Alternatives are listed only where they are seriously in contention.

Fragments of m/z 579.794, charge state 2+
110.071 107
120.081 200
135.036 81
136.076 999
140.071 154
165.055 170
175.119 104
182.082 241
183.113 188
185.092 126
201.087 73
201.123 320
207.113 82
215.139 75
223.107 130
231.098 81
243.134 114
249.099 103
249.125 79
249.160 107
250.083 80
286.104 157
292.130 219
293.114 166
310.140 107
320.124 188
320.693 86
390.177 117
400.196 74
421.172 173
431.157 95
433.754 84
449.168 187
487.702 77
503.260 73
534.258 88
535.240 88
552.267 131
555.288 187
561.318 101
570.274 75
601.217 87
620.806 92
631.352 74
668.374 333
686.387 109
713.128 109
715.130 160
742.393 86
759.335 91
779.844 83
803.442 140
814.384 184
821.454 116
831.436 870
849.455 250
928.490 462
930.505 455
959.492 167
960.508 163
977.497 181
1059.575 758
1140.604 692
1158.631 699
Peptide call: ETSVRIYQY (confident)
Mods: none; Molecular formula: C52H79N13O17; Theoretical neutral mass: 1157.5717 Da; Bond coverage: 5 of 8; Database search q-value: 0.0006; From protein: LIM domain only protein 7 (LMO7, Q8WWI1); Protein positions: 1386-1394; Taxon: Homo sapiens; Observed mass: 1157.573 Da; Order not shown by the fragments: E1-T2, S3-V4, R5-I6
Peak annotations: 136.076 (immonium Y); 831.436 (b(7)-H2O+); 928.490 (y(7)+); 668.374 (b(6)-H2O+); 849.455 (b(7)+); 182.082 (y(1)+); 292.130 (y(2)-H2O+); 555.288 (b(5)-H2O+); 977.497 (b(8)+); 959.492 (b(8)-H2O+); 293.114 (y(2)-NH3+); 821.454 (a(7)+); 686.387 (b(6)+); 310.140 (y(2)+); 561.318 (internal RIYQ); 742.393 (y(5)+); 231.098 (b(2)+)

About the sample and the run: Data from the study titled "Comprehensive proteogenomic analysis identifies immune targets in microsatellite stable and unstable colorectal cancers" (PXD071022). Organism: Homo sapiens. Sample details: material: primary tumor tissue (colon); clinical group: colorectal adenocarcinoma; extract: HLA class I peptides (W6/32 immunoprecipitation). Which protease was used? None; the peptides were measured undigested. Spectrometer: Orbitrap Ascend.